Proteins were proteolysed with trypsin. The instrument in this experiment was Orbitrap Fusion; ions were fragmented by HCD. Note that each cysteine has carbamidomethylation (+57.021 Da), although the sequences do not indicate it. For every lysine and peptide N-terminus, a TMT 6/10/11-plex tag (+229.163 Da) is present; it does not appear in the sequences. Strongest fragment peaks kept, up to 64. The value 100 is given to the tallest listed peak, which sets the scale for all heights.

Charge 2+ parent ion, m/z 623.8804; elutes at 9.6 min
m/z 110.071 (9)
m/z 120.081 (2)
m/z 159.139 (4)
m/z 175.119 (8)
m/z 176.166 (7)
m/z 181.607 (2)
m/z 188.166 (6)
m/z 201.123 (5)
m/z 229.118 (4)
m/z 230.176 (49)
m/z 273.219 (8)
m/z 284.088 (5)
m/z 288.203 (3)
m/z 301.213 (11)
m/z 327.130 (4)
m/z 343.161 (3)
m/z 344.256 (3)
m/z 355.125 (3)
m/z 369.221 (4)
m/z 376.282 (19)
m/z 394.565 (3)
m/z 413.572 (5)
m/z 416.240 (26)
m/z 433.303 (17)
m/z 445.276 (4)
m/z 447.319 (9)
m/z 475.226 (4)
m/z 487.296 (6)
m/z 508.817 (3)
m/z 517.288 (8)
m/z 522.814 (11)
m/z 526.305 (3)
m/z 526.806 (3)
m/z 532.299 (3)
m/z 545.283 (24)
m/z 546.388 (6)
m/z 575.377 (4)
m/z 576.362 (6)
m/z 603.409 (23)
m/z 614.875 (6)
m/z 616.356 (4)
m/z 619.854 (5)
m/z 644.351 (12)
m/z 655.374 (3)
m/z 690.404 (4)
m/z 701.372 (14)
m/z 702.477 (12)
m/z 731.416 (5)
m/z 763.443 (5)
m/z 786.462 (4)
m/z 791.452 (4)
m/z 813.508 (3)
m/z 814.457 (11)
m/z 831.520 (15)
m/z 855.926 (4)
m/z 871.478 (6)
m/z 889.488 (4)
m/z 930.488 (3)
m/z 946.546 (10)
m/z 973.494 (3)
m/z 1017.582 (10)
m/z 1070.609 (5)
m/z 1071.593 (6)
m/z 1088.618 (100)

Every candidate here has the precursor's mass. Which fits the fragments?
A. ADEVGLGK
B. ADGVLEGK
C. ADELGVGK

Candidate A: ADEVGLGK.

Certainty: firm
Identified fragments: {"273.219": "a1", "301.213": "b1", "376.282": "y1", "416.240": "b2", "433.303": "y2", "517.288": "a3", "545.283": "b3", "546.388": "y3", "603.409": "y4", "614.875": "parent-H2O++", "616.356": "a4", "644.351": "b4", "701.372": "b5", "702.477": "y5", "786.462": "a6", "813.508": "y6-H2O", "814.457": "b6", "831.520": "y6", "871.478": "b7", "946.546": "y7"}